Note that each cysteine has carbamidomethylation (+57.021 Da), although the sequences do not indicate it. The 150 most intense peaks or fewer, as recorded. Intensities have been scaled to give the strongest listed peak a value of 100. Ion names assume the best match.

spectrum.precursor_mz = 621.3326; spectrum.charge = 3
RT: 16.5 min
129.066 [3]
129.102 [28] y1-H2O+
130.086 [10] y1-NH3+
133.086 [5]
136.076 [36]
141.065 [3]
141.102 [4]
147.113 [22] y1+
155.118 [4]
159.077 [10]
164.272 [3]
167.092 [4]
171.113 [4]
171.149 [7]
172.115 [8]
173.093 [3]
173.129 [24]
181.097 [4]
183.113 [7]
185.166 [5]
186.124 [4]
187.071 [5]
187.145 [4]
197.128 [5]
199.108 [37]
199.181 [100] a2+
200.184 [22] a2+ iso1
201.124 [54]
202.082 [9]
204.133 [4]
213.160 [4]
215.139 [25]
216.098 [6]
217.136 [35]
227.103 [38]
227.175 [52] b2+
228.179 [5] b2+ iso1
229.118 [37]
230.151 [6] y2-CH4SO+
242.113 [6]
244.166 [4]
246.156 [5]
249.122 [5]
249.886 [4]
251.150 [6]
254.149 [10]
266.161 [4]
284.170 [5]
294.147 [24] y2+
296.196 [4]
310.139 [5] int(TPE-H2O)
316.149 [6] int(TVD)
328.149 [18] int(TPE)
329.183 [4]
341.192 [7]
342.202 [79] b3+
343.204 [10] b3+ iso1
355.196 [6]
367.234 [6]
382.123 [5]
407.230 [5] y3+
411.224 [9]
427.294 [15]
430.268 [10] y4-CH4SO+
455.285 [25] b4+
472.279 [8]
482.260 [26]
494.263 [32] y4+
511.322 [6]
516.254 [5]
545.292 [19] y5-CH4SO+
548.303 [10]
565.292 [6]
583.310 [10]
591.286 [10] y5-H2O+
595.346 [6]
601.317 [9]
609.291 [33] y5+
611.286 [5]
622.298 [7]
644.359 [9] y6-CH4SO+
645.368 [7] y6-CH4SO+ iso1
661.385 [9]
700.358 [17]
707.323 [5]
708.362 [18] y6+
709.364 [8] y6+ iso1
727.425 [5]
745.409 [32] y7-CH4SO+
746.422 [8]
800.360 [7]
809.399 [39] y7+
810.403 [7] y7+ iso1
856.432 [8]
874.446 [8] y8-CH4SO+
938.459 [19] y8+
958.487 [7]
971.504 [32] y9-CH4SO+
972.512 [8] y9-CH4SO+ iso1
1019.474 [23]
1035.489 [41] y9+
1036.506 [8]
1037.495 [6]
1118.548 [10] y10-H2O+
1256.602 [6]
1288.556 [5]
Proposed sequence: LIDIISATPETVDSLM[+15.9949]K
Confidence: firm
Calculated mass: 1860.9754 Da | Error: +0.3 ppm | Matched intensity: 51% | Source protein: Small ribosomal subunit protein uS10 (rpsJ, P66328) | Protein positions: 71-87 | Measured neutral mass: 1860.976 Da | Stretches of unproven order: I5-T8

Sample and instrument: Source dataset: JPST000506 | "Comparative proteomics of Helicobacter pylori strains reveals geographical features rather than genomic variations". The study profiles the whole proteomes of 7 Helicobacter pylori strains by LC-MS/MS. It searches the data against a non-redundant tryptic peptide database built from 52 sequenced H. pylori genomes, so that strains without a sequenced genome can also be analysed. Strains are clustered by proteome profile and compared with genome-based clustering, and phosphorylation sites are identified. Sample conditions: organism: Helicobacter pylori. The protease here was trypsin.